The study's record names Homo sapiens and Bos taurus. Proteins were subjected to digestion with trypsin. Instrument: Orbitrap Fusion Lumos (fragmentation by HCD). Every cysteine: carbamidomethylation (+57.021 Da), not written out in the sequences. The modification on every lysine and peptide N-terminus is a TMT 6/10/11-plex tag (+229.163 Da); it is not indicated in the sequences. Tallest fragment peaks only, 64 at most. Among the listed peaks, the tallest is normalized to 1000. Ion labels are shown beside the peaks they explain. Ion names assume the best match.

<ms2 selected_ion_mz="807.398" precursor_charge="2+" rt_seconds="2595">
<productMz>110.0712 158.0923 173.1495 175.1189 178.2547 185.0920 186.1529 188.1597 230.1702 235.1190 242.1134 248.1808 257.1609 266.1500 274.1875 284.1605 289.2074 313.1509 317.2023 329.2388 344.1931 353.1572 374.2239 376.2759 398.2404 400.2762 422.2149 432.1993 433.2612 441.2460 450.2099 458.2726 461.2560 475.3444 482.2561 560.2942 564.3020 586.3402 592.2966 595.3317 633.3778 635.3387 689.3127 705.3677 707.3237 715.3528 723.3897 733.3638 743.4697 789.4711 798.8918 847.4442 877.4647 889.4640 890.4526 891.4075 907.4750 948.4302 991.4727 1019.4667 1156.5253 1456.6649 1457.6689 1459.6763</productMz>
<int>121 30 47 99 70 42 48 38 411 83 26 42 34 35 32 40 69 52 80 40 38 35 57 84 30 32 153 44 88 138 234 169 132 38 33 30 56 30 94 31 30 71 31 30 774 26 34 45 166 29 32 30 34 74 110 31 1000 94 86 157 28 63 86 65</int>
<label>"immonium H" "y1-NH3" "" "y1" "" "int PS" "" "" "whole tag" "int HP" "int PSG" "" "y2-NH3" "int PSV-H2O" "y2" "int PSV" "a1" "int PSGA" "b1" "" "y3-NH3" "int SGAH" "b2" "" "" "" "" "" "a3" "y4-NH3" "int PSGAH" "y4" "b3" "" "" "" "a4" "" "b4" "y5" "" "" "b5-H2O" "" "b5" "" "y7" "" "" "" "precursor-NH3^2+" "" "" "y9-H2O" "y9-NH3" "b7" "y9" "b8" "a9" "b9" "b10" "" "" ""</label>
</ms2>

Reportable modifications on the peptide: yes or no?
No, there is none to report.

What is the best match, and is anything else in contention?
SGSMDPSGAHPSVR - 99%

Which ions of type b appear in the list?
b1, b2, b3, b4, b5, b7, b8, b9 and b10.

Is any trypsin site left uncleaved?
Count: 0.

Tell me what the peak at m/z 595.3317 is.
It is y5 at m/z 595.3317: the last 5 residues (HPSVR), charge 1+.